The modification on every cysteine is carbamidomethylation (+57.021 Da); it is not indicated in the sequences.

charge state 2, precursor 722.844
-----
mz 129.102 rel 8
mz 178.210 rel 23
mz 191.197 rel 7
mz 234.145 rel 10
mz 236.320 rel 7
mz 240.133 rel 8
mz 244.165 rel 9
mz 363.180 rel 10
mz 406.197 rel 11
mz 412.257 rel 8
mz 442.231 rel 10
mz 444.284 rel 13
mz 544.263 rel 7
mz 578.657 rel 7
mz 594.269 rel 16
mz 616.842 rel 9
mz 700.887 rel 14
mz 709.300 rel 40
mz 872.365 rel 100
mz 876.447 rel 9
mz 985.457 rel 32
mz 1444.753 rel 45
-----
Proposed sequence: GSTTLIYN[Deamidated]STSDGK
How sure: fairly confident
Mods: deamidation on N8
Chemical formula: C60H97N15O26
Explained intensity: 54%
Backbone bonds with an ion: 5 of 13
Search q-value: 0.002
Protein match: LIM and SH3 domain protein Lasp (LOC113500321, A0A7E5W8R7)
Residues: 313-326
Measured neutral mass: 1443.673 Da
Order taken from the database: G1-L5, S9-T10, S11-K14
Explained peaks: y1-H2O at 129.102 | y4 at 406.197 | b5-H2O at 442.231 | y6 at 594.269 | y7 at 709.300 | y8 at 872.365 | y9 at 985.457

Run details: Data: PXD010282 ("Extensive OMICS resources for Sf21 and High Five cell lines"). Organisms in this study: Spodoptera frugiperda and Trichoplusia ni. Recorded for this sample: strain: High Five; material: cells; extract: tryptic peptides, high pH reversed-phase prefractionated; method: MaxQuant Andromeda peak list, HCD FTMS. For digestion, trypsin was used. Note that fragments of known charge are reported as if singly charged.